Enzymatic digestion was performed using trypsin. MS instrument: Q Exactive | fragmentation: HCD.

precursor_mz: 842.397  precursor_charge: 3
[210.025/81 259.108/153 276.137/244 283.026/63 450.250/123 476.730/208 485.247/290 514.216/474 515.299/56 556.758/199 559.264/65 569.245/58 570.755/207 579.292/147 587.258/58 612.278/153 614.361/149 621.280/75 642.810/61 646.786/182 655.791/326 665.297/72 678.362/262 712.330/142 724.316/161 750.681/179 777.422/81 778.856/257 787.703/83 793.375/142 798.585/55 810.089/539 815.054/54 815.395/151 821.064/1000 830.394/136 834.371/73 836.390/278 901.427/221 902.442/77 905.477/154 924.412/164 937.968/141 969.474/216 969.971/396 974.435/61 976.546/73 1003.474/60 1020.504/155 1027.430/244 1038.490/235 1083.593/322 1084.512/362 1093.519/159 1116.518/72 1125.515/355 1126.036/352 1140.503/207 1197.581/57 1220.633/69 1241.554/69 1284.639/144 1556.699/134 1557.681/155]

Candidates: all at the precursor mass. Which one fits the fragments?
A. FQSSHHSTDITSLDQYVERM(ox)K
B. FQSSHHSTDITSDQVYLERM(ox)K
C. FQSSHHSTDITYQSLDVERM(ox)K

Answer: A

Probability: 0.99
Peak assignments: 259.108 = b2-NH3+ | 276.137 = b2+ | 450.250 = y3+ | 476.730 = y7-NH3++ | 485.247 = y7++ | 514.216 = b9++ | 559.264 = a5+ | 569.245 = b5-H2O+ | 570.755 = b10++ | 579.292 = y4+ | 587.258 = b5+ | 612.278 = b11-H2O++ | 614.361 = y5-CH4SO+ | 621.280 = b11++ | 642.810 = y10++ | 655.791 = b12-H2O++ | 678.362 = y5+ | 712.330 = b13-H2O++ | 724.316 = b6+ | 777.422 = y6-CH4SO+ | 778.856 = b14++ | 793.375 = y20+++ | 821.064 = p-CH4SO+++ | 834.371 = b15-NH3++ | 836.390 = p-H2O+++ | 901.427 = y15++ | 924.412 = b16++ | 937.968 = y16-CH4SO++ | 969.474 = y7+ | 969.971 = y16++ | 1027.430 = b9+ | 1038.490 = y17++ | 1084.512 = y8+ | 1116.518 = b19++ | 1125.515 = y19++ | 1140.503 = b10+ | 1197.581 = y9+ | 1220.633 = y10-CH4SO+ | 1241.554 = b11+ | 1284.639 = y10+ | 1556.699 = b14+